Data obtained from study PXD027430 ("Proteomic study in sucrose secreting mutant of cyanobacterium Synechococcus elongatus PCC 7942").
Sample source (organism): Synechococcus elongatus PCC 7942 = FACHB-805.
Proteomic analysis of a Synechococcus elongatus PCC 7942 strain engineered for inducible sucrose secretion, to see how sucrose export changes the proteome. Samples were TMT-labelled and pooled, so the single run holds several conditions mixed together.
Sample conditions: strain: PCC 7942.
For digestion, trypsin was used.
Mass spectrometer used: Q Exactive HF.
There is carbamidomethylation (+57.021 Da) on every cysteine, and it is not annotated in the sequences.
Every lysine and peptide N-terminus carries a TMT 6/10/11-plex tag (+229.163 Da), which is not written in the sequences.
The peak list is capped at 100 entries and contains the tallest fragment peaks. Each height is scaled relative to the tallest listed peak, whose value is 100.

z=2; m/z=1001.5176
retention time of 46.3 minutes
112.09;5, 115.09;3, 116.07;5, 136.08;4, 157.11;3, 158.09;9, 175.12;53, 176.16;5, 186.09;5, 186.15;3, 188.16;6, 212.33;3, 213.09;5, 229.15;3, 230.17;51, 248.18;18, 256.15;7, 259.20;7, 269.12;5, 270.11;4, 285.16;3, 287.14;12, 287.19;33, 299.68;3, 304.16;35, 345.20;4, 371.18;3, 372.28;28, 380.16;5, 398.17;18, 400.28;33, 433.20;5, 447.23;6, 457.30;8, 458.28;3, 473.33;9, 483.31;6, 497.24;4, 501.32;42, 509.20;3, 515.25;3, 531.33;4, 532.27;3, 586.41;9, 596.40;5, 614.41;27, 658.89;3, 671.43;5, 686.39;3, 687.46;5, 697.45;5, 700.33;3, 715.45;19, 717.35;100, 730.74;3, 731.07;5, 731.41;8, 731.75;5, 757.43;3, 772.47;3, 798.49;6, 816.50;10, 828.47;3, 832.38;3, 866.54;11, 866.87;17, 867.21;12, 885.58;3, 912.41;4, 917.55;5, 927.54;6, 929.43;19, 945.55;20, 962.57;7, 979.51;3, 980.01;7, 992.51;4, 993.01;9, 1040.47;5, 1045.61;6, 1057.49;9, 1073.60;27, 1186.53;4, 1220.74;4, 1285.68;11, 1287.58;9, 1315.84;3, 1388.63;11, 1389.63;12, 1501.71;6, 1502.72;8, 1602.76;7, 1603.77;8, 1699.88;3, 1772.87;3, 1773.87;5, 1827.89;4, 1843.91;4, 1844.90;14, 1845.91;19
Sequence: GLTLTTEQPDGQVEER (0.99)
Chemical formula: C81[13C]4H141N22[15N]O32
Mass error: -0.6 ppm
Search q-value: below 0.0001
Protein match: Chromophore lyase CpcS/CpeS (cpcS, Q31RX6)
Residues: 122-137
Organism: Synechococcus elongatus
Residues whose order the peaks leave open: G11-Q12
Fragment matches:
717.35  y6
175.12  y1
230.17  intact tag
501.32  b3
304.16  y2
400.28  b2
287.19  b1
372.28  a2
1073.60  b8
614.41  b4
945.55  b7
929.43  y8
715.45  b5
398.17  internal-QPDG
1389.63  y12 isotope
287.14  y2-NH3
1388.63  y12
1285.68  b10
816.50  b6
586.41  a4
1287.58  y11
473.33  a3
993.01  prec-NH3^2
1057.49  y9
158.09  y1-NH3
1603.77  y14 isotope
1502.72  y13 isotope
1602.76  y14
259.20  a1
1501.71  y13
798.49  b6-H2O
927.54  b7-H2O
483.31  b3-H2O
1045.61  a8
1040.47  y9-NH3
917.55  a7
186.09  internal-GQ
213.09  internal-PD
112.09  R-NH3 immonium
697.45  b5-H2O
687.46  a5
596.40  b4-H2O
433.20  y3
1186.53  y10
270.11  internal-PDG
497.24  internal-PDGQV
992.51  prec-H2O^2
912.41  y8-NH3
515.25  y4-NH3
532.27  y4
157.11  y1-H2O
285.16  internal-GQV
832.38  y7
700.33  y6-NH3